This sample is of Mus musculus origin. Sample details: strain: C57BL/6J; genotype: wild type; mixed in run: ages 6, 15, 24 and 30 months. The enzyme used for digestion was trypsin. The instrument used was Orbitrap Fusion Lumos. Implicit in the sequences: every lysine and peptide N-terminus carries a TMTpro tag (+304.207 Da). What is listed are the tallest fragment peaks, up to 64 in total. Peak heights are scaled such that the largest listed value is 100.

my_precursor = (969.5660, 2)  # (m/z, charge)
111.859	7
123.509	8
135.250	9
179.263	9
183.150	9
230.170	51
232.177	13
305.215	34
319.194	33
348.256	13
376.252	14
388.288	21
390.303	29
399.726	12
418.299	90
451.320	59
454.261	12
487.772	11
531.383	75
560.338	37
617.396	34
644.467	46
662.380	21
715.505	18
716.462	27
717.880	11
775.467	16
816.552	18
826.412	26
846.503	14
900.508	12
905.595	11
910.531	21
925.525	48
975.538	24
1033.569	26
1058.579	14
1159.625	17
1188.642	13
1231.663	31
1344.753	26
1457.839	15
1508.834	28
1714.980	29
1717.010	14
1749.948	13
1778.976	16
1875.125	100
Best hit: LLLATM(ox)EALN(-nh3)GGK
Assignment confidence: 70%
Other possibilities: something else (prob. 30%)
Observed mass: 1937.117 Da
Annotation:
- 451.32: y1
- 662.38: y4
- 775.47: y5
- 846.50: y6
- 975.54: y7
- 418.30: b1
- 531.38: b2
- 644.47: b3
- 715.51: b4
- 816.55: b5
- 1058.58: y8-CH4SO
- 1159.63: y9-CH4SO
- 390.30: a1
- 305.22: cleaved tag